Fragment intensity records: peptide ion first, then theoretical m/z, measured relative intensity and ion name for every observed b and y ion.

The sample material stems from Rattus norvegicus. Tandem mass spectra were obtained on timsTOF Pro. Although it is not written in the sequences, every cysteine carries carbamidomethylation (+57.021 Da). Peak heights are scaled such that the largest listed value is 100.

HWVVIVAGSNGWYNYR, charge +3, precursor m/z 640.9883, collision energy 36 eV
```
324.146=43% b2
423.214=39% b3
431.750=33% b8(2+)
452.225=38% y3
522.282=100% b4
530.236=20% y8(2+)
560.799=32% b11(2+)
615.289=56% y4
635.366=46% b5
653.838=23% b12(2+)
734.435=20% b6
801.368=29% y5
805.472=3% b7
858.389=54% y6
862.493=21% b8
949.525=9% b9
972.432=34% y7
1116.486=17% y9
1120.590=13% b11
1187.523=14% y10
```

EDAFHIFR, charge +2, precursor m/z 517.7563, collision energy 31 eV
```
245.077=60% b2
322.187=43% y2
435.271=19% y3
572.330=100% y4
719.399=71% y5
790.436=39% y6
905.463=22% y7
```

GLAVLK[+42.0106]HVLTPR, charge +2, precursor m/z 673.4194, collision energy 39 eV
```
242.150=74% b3
272.172=100% y2
373.219=47% y3
486.303=77% y4
585.372=55% y5
624.408=24% b6
722.431=56% y6
761.467=68% b7
860.535=24% b8
892.536=79% y7
973.619=62% b9
1005.620=76% y8
1074.667=58% b10
1104.689=52% y9
1175.726=66% y10
```

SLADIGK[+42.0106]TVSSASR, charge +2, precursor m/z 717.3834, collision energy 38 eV
```
333.188=43% y3
387.187=75% b4
420.220=32% y4
500.271=25% b5
507.252=36% y5
557.293=40% b6
606.321=49% y6
707.368=48% y7
727.398=39% b7
828.446=19% b8
877.474=57% y8
927.515=24% b9
934.495=100% y9
1014.547=21% b10
1047.579=13% y10
1162.606=34% y11
1233.643=24% y12
```

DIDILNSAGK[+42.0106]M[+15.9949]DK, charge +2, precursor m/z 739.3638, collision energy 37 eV
```
229.118=30% b2
262.140=28% y2
344.145=91% b3
409.175=65% y3
457.229=61% b4
570.313=24% b5
579.281=33% y4
636.302=50% y5
684.356=12% b6
707.339=59% y6
771.388=27% b7
794.371=54% y7
842.425=7% b8
908.414=100% y8
1021.498=27% y9
1134.582=17% y10
1249.609=4% y11
```

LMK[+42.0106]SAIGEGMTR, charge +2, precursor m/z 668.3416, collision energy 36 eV
```
245.132=13% b2
407.207=19% y3
415.237=52% b3
464.229=14% y4
502.269=24% b4
573.307=19% b5
593.271=9% y5
650.293=100% y6
686.391=23% b6
743.412=18% b7
763.377=57% y7
834.414=20% y8
872.455=13% b8
921.446=90% y9
929.476=5% b9
1060.517=18% b10
1091.551=36% y10
1222.592=5% y11
```

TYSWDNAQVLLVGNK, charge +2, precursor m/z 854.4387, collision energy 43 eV
```
265.118=58% b2
318.177=18% y3
352.150=44% b3
417.246=85% y4
530.330=77% y5
643.414=40% y6
653.257=29% b5
742.482=100% y7
767.299=37% b6
870.541=69% y8
941.578=53% y9
966.395=16% b8
1055.621=52% y10
1170.648=43% y11
1356.727=44% y12
1443.759=19% y13
```

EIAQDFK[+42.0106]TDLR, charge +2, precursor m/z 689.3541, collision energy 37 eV
```
243.134=28% b2
288.203=13% y2
314.171=21% b3
403.230=27% y3
442.230=16% b4
504.278=66% y4
557.257=8% b5
674.383=49% y5
704.325=4% b6
821.452=63% y6
874.430=4% b7
936.479=100% y7
975.478=12% b8
1064.537=19% y8
1090.505=2% b9
1135.574=43% y9
```